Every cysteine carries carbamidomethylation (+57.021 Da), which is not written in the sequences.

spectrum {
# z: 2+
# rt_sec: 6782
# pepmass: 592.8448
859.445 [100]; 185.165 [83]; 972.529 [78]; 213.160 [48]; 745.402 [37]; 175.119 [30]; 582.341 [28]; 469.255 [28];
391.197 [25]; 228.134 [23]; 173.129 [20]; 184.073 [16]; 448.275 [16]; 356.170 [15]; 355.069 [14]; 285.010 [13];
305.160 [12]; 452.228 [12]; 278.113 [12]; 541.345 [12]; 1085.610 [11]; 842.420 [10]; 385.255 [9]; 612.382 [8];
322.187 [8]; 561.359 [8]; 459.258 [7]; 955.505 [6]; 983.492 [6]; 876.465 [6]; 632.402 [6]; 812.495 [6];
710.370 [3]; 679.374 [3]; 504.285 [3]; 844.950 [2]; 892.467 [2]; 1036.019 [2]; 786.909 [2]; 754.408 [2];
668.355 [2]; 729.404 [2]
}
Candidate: VLINYIFFR
P(correct): 0.99
Next best: none
Modifications: none
Formula: C60H89N13O12
Monoisotopic mass: 1183.6754 Da
Error: -0.3 ppm
Bonds covered: 8 of 8
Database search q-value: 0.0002
Protein: Alpha-1-antitrypsin homolog (LOC106608112, A0A1S3SAE4)
Species: Salmo salar
Fragment annotation:
* 175.119 = y1
* 185.165 = a2
* 213.160 = b2
* 228.134 = IN internal
* 278.113 = NY internal
* 305.160 = y2-NH3
* 322.187 = y2
* 391.197 = INY internal
* 452.228 = y3-NH3
* 469.255 = y3
* 504.285 = LINY internal
* 582.341 = y4
* 745.402 = y5
* 842.420 = y6-NH3
* 859.445 = y6
* 955.505 = y7-NH3
* 972.529 = y7
* 1085.610 = y8

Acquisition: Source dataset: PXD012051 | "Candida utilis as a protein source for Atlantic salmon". Taxonomy: Salmo salar. Experimental condition: material: blood plasma. The enzyme used for digestion was trypsin. These spectra were measured on Q Exactive.